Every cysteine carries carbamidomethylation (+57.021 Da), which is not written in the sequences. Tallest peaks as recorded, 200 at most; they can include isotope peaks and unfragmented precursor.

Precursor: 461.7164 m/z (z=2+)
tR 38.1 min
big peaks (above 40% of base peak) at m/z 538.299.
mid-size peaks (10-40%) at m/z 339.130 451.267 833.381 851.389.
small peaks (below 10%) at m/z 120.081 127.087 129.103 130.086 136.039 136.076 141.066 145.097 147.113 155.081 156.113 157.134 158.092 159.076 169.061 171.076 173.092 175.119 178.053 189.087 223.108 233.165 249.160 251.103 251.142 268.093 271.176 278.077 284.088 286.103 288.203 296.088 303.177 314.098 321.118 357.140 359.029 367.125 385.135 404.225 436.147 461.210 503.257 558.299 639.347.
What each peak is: 538.299 = y4; 851.389 = y7; 451.267 = y3; 833.381 = y7-H2O; 175.119 = y1; 639.347 = y5; 288.203 = y2; 357.140 = a4; 367.125 = b4-H2O; 271.176 = y2-NH3; 385.135 = b4; 251.103 = internal SY; 284.088 = b3; 223.108 = internal SY-CO; 169.061 = b2; 296.088 = internal N(-nh3)DT-H2O; 158.092 = y1-NH3; 314.098 = internal N(-nh3)DT; 136.076 = imm Y; 171.076 = internal TS-H2O; 141.066 = a2; 189.087 = internal TS
Proposed sequence: AN(-nh3)DTSYIR
Reliability: medium, 75%

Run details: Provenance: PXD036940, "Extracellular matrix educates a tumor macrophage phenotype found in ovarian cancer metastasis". The sample was prepared from Homo sapiens. Conditions of this sample: clinical group: ovarian cancer metastasis; extract: ECM enrichment, urea solubilization, trypsin digest. The digesting enzyme was trypsin. The instrument was Q Exactive.